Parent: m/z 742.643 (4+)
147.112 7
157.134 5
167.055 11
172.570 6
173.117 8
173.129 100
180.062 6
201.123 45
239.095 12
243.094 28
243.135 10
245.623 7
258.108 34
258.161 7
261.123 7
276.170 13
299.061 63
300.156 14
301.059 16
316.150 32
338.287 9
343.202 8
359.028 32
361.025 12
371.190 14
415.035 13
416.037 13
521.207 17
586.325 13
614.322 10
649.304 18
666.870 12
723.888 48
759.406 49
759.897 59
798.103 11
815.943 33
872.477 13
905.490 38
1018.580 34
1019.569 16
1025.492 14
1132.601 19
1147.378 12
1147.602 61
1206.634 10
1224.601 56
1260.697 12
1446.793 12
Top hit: SLDLFKPYMEILADAIELYRPLNDK 99%
Formula: C137H215N31O40S
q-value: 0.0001
Protein: Glutamate--tRNA ligase (gltX, Q6MKR6)
Location: 367-391
Taxon: Bdellovibrio bacteriovorus
Marked peaks: 173.13 is a2, 1147.60 is y9, 1224.60 is b10, 759.41 is y13^2, 723.89 is y12^2, 201.12 is b2, 905.49 is y7, 258.11 is int ADA, 1018.58 is y8, 815.94 is y14^2, 316.15 is b3, 1132.60 is y19^2, 521.21 is int PYME, 300.16 is int LAD, 276.17 is int FK, 586.33 is y5, 872.48 is y15^2, 1260.70 is y10, 798.10 is y20^3, 243.14 is int EI, 261.12 is int PY, 147.11 is y1

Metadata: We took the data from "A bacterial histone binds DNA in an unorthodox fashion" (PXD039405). Experimental condition: organism: Bdellovibrio bacteriovorus; material: cells; extract: whole cell extract; method: Q Exactive, HCD, 120 min gradient. Protease: trypsin. These are HCD spectra.